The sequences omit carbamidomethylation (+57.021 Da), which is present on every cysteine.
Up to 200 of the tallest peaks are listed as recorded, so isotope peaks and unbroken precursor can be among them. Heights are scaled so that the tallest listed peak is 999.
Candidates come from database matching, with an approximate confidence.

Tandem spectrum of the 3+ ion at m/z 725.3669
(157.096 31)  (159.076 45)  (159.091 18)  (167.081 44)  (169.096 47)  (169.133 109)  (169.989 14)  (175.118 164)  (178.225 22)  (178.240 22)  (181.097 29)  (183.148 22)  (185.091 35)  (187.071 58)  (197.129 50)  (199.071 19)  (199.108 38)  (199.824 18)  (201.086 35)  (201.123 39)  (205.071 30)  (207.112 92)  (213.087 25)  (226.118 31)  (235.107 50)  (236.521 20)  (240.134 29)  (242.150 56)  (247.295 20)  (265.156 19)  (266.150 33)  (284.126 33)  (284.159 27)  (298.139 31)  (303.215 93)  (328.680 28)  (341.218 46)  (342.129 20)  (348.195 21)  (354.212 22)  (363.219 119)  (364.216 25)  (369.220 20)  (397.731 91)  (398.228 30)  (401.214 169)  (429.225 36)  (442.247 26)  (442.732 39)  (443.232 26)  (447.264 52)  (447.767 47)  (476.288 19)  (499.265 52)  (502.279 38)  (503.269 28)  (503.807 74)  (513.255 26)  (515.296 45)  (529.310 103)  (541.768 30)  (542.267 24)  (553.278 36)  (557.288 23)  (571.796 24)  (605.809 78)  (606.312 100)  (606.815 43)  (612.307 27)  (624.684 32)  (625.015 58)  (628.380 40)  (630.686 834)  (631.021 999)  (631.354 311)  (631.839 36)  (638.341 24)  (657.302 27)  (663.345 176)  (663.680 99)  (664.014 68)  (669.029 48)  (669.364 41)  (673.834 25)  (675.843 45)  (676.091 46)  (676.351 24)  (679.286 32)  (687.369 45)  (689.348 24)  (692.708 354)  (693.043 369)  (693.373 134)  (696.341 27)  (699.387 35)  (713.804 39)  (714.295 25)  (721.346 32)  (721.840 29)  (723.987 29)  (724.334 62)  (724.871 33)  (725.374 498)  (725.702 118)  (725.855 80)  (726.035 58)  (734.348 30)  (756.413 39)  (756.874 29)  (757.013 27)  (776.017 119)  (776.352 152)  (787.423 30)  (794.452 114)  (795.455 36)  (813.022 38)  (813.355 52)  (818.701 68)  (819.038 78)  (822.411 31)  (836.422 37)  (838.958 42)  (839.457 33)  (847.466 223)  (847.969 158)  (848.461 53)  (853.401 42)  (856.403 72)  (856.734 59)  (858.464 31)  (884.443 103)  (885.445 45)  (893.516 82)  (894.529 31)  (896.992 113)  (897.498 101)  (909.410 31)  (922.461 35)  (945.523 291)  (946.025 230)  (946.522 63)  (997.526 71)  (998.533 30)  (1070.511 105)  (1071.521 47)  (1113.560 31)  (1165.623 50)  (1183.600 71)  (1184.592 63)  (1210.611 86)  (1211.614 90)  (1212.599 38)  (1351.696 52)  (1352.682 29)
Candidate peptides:
1. REVNT[+79.9663]VLADVIKHMTPDR (90%)
PTMs: phosphorylation on T5
Theoretical neutral mass: 2173.0715 Da
Share of listed intensity explained: 16%
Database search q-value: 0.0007
Residues the ladder does not order: R1-N4, T5-A8, D9-V10, K12-D17
Peak assignments: 175.118 [y1] | 397.731 [b7-H3PO4^2+] | 442.732 [y7^2+] | 443.232 [y7^2+ iso1] | 499.265 [b4] | 606.312 [y10^2+] | 606.815 [y10^2+ iso1] | 692.708 [prec-H3PO4^3+] | 693.043 [prec-H3PO4^3+ iso1] | 693.373 [prec-H3PO4^3+ iso2] | 794.452 [b7-H3PO4] | 795.455 [b7-H3PO4 iso1] | 884.443 [y7] | 885.445 [y7 iso1] | 997.526 [y8] | 998.533 [y8 iso1] | 1211.614 [y10]

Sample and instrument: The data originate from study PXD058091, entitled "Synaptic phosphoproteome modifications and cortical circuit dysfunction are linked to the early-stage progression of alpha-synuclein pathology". Origin (species): Mus musculus. Experimental condition: strain: C57; material: sensorimotor cortex homogenate; treatment: monomeric alpha-synuclein (control); time: 3 months post-injection; extract: phosphopeptide enrichment (PolyMAC). Proteins were cut into peptides with trypsin. Note that the data were acquired on Orbitrap Fusion Lumos with HCD fragmentation.